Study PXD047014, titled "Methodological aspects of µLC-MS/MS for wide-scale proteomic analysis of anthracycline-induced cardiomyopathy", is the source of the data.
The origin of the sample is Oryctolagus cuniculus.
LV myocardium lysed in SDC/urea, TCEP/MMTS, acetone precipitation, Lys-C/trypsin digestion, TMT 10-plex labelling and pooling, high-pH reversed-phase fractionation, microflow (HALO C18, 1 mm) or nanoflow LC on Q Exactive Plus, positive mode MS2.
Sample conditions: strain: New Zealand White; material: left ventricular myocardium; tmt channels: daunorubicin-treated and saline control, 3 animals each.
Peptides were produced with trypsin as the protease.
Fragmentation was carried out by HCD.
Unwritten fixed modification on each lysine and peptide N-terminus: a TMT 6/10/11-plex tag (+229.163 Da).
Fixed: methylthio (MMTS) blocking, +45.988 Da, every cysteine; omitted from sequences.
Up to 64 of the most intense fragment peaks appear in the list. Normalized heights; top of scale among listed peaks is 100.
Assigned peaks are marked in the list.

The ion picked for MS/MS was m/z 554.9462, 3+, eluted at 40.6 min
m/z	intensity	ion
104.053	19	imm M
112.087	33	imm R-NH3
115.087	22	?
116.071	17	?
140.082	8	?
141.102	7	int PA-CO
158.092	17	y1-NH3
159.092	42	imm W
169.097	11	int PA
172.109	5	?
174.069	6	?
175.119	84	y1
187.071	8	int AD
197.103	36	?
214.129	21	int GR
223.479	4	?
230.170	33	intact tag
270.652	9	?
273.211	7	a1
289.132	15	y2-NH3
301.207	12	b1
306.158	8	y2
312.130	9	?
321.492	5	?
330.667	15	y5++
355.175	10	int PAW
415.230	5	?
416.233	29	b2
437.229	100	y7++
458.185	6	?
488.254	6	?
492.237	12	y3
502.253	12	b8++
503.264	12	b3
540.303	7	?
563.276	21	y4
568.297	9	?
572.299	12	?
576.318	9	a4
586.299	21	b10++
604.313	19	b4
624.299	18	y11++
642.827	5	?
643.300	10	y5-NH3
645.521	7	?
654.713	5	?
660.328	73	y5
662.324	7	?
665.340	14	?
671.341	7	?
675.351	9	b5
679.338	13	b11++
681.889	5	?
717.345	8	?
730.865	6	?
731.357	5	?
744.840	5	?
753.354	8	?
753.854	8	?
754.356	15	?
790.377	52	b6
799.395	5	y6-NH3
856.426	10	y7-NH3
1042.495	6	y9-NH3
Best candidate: ADSTADGRPAWMR
Estimated confidence: 0.99
Molecular formula: C67[13C]4H112N21[15N]O22S
Error: +1.3 ppm
Matched intensity: 74%
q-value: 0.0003
Order not shown by the fragments: G7-R8